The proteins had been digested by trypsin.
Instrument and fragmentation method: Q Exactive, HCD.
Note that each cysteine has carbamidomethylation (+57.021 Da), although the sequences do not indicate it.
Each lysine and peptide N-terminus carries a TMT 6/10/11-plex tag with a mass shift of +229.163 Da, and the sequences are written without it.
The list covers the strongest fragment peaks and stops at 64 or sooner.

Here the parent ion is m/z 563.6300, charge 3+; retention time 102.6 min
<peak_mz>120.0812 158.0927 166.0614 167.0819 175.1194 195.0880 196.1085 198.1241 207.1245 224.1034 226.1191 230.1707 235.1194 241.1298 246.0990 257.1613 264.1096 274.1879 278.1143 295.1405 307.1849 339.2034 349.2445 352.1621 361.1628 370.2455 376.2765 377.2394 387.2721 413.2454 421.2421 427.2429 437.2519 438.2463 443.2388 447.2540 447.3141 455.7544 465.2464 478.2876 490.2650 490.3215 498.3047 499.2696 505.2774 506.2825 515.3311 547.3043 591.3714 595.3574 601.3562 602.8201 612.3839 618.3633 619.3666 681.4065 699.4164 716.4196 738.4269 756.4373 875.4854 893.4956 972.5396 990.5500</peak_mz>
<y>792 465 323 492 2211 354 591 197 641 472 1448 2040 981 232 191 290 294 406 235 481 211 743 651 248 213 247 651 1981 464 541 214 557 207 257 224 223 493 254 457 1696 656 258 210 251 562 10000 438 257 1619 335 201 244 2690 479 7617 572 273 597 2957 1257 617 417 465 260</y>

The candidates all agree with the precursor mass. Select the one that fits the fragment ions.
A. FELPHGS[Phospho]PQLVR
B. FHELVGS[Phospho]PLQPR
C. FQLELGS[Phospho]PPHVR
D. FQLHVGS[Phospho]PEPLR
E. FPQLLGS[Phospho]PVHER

FELPHGS[Phospho]PQLVR, labeled A.

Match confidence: confident
Marked peaks: 175.1194: y1 +R | 274.1879: y2 +V | 387.2721: y3 +L | 515.3311: y4 +Q | 612.3839: y5 +P | 377.2394: b1 +F | 506.2825: b2 +E | 619.3666: b3 +L | 716.4196: b4 +P | 427.2429: b5++ +H | 455.7544: b6++ +G | 158.0927: y1-NH3 | 257.1613: y2-NH3 | 370.2455: y3-NH3 | 498.3047: y4-NH3 | 595.3574: y5-NH3 | 681.4065: y6-H3PO4 | 738.4269: y7-H3PO4 | 875.4854: y8-H3PO4 | 438.2463: y8-H3PO4++ | 972.5396: y9-H3PO4 | 601.3562: b3-H2O | 490.2650: b7-H3PO4++ | 602.8201: b9-H3PO4++ | 349.2445: a1 | 478.2876: a2 | 591.3714: a3 | 195.0880: HG internal | 198.1241: PQ-CO internal | 207.1245: PH-CO internal | 226.1191: PQ internal | 235.1194: PH internal | 339.2034: PQL internal | 120.0812: imm(F) | 230.1707: whole tag